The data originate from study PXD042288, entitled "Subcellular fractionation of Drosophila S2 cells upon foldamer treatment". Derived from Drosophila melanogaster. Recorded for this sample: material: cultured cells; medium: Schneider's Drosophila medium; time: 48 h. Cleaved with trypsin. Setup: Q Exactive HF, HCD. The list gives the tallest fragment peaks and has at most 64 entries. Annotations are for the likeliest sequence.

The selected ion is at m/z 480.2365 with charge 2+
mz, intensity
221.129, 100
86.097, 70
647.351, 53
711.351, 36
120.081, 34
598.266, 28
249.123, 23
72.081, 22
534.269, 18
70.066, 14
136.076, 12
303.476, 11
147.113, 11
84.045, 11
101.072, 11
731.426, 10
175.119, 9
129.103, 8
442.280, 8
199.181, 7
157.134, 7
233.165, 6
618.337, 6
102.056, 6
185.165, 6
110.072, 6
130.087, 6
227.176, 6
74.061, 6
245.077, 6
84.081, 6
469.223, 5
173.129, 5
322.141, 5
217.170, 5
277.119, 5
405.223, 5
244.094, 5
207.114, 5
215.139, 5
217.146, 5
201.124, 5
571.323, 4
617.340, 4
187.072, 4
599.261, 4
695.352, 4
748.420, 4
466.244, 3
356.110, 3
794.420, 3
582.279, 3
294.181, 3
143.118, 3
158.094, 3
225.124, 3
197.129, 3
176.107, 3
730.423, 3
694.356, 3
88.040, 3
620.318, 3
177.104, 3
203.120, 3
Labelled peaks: y1 +R 175.119 | y3 +M[Oxidation]F 469.223 | y4 +E 598.266 | y5 +I 711.351 | b2 +TF 249.123 | y1-NH3 158.094 | y3-CH4SO 405.223 | y4-CH4SO 534.269 | y5-CH4SO 647.351 | y6-CH4SO 794.420 | a1 74.061 | a2 221.129 | imm. E-H2O 84.045 | imm. L/I 86.097 | imm. E 102.056 | imm. F 120.081
Top hit: TFIEM[Oxidation]FR
Estimated probability: 99%
Modified residues: oxidation on M5 | Elemental formula: C44H66N10O12S | Intensity explained: 59% | Bonds covered: 4 of 6 | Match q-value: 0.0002 | Species: Drosophila melanogaster